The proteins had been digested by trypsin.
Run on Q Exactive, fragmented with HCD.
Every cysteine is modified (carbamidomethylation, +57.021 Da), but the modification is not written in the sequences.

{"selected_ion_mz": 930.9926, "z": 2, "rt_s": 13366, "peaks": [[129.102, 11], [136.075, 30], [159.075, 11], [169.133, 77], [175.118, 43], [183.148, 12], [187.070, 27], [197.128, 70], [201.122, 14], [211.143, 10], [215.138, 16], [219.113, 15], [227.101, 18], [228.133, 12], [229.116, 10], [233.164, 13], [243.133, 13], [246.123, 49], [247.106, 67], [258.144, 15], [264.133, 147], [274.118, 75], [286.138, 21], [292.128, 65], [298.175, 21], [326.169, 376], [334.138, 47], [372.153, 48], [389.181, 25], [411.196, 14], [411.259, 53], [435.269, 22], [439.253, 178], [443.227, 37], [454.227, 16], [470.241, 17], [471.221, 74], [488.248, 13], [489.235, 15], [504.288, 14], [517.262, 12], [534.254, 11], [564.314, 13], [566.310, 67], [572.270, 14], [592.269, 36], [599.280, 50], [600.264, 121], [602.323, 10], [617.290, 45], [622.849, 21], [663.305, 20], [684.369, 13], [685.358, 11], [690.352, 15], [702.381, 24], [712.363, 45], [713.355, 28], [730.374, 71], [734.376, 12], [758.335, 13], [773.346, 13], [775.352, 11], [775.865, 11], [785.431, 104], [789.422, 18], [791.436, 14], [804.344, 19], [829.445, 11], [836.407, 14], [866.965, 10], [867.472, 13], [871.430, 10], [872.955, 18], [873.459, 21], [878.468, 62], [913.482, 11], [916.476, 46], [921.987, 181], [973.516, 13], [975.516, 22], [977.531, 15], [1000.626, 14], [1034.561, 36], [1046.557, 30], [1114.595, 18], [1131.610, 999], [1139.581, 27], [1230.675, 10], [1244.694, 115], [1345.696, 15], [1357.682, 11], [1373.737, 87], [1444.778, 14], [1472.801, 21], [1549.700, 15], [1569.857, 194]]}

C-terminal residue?
R, that is, arginine.

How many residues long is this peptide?
The peptide has 16 residues.

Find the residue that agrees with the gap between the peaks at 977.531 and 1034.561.
Gap of 57.030 observed, consistent with residue mass 57.021 for glycine (G).

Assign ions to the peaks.
175.118: y1
435.269: y3
564.314: y4
791.436: y6
878.468: y7
977.531: y8
1034.561: y9
1131.610: y10
566.310: y10²⁺
1244.694: y11
622.849: y11²⁺
1373.737: y12
1472.801: y13
1569.857: y14
785.431: y14²⁺
866.965: y15²⁺
292.128: b2
389.181: b3
488.248: b4
617.290: b5
730.374: b6
274.118: b2-H2O
372.153: b3-NH3
470.241: b4-H2O
471.221: b4-NH3
599.280: b5-H2O
600.264: b5-NH3
712.363: b6-H2O
264.133: a2
702.381: a6
921.987: parent-H2O²⁺
169.133: internal-PV-CO
183.148: internal-IP-CO
197.128: internal-PV
201.122: internal-VE-CO
211.143: internal-IP
215.138: internal-EI-CO
228.133: internal-NL
229.116: internal-VE
243.133: internal-EI
326.169: internal-PVE
439.253: internal-PVEI
489.235: internal-YPVE
136.075: imm Y
867.472: y15²⁺ isotope

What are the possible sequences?
QYPVEIPGVSNLEFLR 99%

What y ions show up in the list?
y1, y3, y4, y6, y7, y8, y9, y10, y11, y12, y13, y14 and y15.

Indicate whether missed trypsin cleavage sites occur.
Zero.

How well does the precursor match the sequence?
With a calculated m/z of 930.9964, the error comes to -4.0 ppm.